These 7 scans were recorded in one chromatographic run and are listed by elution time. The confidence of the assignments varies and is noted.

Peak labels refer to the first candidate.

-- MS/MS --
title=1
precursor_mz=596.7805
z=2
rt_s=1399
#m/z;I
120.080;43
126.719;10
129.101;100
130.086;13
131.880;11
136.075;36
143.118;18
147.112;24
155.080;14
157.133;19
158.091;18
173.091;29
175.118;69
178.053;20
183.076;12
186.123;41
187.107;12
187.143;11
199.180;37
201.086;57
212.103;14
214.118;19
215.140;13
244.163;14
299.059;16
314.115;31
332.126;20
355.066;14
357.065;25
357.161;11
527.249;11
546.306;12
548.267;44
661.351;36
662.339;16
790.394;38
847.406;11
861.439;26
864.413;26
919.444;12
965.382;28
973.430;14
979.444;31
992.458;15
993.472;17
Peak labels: no assignments
Matches: none found

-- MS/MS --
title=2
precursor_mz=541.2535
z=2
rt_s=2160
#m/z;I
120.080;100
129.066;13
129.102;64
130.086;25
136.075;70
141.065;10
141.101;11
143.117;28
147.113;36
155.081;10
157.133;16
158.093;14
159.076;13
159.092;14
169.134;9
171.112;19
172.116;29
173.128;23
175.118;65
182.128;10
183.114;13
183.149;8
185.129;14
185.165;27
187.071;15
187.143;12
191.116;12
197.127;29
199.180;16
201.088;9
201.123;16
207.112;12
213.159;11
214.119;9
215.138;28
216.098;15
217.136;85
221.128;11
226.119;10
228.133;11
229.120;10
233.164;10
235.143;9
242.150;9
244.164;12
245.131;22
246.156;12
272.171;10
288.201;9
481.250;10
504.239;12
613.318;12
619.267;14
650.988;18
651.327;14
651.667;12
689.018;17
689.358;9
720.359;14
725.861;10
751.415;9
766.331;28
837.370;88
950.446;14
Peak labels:
120.08	Imm-F
158.09	y1-NH3+
175.12	y1+
217.14	a2+
245.13	b2+
246.16	y2+
504.24	y4+
619.27	y5+
766.33	y6+
837.37	y7+
950.45	y8+
Matches: {"MIAFN(deam)EEAR": 0.99}
Explained intensity: 34%

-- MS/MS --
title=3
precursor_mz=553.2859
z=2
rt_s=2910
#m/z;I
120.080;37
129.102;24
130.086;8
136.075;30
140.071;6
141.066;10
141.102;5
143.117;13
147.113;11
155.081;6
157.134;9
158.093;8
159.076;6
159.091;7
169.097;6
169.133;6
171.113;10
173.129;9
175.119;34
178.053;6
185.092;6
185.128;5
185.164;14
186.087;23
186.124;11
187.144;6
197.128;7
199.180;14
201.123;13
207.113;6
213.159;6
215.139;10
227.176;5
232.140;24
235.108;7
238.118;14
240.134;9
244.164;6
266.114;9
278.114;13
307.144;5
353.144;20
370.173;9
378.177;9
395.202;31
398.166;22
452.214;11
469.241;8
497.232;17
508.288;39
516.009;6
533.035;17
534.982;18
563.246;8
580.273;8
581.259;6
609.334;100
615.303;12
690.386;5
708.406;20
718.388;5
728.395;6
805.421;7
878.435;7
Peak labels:
136.08	Imm-Y
158.09	y1-NH3+
175.12	y1+
278.11	b2+
615.30	y5+
728.40	y6+
Matches: {"YNVLPLDDR at M+1": 0.50, "something else": 0.50}

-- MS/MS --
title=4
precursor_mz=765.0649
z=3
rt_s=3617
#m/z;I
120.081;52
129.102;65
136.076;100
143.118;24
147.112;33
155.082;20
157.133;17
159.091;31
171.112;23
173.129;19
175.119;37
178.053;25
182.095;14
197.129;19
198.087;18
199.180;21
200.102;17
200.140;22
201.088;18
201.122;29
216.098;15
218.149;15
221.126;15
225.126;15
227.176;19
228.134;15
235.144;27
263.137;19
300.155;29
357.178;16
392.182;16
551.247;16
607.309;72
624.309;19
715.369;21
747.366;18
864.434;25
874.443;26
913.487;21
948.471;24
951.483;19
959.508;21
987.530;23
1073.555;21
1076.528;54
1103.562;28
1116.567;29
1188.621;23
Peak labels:
120.08	Imm-F
129.10	y1-H2O+
136.08	Imm-Y
147.11	y1+
235.14	a2+
263.14	b2+
357.18	int ENI
392.18	b3+
607.31	y5+
864.43	y8+
1073.56	b20++
1076.53	y10+
1103.56	b10+
Matches: {"VYEAIVKGENIPDSGIPESFK at M+1": 0.90}
Explained intensity: 42%

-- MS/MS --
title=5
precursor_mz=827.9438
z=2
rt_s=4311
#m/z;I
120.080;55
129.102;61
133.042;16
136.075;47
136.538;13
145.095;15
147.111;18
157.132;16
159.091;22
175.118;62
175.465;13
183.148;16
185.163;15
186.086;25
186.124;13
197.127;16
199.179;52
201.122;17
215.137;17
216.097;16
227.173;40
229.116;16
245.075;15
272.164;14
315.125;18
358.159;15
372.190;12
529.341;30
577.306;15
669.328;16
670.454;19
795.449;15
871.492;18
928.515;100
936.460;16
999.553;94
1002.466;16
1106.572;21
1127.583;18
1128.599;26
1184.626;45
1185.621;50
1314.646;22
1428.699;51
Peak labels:
175.12	y1+
186.09	int QG
199.18	a2+
201.12	int LD-CO
227.17	b2+
229.12	int LD
315.13	int QGQ(deam)
529.34	y5+
871.49	y8+
928.52	y9+
999.55	y10+
1128.60	y11+
1185.62	y12+
1428.70	y14+
Matches: {"LLDQGQ(deam)AGDNIGALIR": 0.90, "LLDQ(deam)GQAGDNIGALIR": 0.05}
Localization is not certain.
Explained intensity: 49%

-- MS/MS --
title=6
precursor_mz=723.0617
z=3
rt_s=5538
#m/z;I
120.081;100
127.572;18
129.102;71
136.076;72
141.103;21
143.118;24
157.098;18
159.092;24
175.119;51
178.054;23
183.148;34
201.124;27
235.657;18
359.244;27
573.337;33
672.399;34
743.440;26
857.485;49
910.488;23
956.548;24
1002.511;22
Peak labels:
129.10	a2+
157.10	b2+
175.12	y1+
359.24	y3+
573.34	y5+
672.40	y6+
743.44	y7+
857.49	y8+
956.55	y9+
Matches: {"GVGEAGTIASTPAVVNAVVDALR": 0.90}
Explained intensity: 45%

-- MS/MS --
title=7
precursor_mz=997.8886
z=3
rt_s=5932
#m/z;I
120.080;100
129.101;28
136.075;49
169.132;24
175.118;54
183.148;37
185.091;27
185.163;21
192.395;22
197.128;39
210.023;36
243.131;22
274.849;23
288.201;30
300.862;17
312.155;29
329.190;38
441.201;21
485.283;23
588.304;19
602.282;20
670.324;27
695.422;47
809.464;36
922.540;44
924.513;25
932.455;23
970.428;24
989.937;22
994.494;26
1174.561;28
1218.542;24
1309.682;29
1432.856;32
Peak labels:
120.08	Imm-F
175.12	y1+
329.19	y3+
485.28	y5+
695.42	y7+
809.46	y8+
922.54	y9+
Matches: {"ILPIEDMPFLSDGTPLDIVLNPLGVPGR at M+3": 0.60, "something else": 0.40}

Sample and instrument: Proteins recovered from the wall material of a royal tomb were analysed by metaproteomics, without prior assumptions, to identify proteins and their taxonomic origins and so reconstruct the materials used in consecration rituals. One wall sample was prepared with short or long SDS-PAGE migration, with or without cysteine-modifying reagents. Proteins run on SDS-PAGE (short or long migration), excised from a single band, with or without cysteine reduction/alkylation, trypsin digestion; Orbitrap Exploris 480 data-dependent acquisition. Recorded for this sample: material: tomb wall material. Proteolytic enzyme: trypsin. MS/MS acquired on Orbitrap Exploris 480.